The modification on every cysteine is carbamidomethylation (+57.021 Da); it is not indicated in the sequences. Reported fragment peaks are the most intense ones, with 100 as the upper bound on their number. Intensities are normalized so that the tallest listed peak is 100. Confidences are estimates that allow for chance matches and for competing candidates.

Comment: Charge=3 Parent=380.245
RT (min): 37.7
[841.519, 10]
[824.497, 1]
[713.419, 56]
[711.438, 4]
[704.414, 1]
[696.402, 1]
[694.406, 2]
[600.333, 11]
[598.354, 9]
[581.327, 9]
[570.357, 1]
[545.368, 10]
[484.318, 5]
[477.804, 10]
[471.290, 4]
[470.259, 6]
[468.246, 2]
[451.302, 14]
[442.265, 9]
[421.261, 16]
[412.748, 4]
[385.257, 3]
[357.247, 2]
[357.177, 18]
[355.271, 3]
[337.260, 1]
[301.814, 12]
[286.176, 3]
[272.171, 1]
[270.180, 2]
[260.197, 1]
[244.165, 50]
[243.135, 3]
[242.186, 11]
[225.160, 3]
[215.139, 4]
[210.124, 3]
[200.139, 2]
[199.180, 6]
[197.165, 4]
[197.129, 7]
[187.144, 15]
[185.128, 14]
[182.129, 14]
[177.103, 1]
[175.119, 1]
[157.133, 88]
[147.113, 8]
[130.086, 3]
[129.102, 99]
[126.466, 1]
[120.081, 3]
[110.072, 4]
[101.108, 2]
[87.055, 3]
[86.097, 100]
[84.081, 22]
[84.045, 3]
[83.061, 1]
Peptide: AILKLENIPK - 0.99
Mods: none
Chemical formula: C53H95N13O14
Calculated monoisotopic mass: 1137.7121 Da
Matched intensity: 78%
Bonds covered: 8 of 9
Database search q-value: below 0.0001
Protein match: PWWP domain-containing protein (SMACR_04341, A0A8S9A1I4)
Protein positions: 498-507
Precursor neutral mass: 1137.713 Da
Order not fixed by the main ion series: A1-I2
Ions assigned: 86.097 immonium L/I; 129.102 y1-H2O; 157.133 a2; 713.419 y6; 244.165 y2; 84.081 immonium K-NH3; 357.177 LEN internal; 421.261 y7 2+; 185.128 b2; 242.186 LK internal; 600.333 y5; 841.519 y7; 477.804 y8 2+; 147.113 y1; 470.259 LENI internal; 471.290 y4; 412.748 y7-NH3 2+; 215.139 LE-CO internal; 355.271 ILK internal; 130.086 y1-NH3; 84.045 immonium E-H2O; 243.135 LE internal; 87.055 immonium N; 357.247 y3; 101.108 immonium K; 824.497 y7-NH3

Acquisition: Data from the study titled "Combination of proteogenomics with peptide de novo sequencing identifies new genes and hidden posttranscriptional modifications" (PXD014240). Source organism: Sordaria macrospora. Conditions of this sample: strain: R19027 (wild type); genotype: wild type; genome: PRJNA391581; material: mycelium; time: 7 days; medium: BMM liquid medium; method: trypsin digestion, pH 8. Proteins were subjected to digestion with trypsin.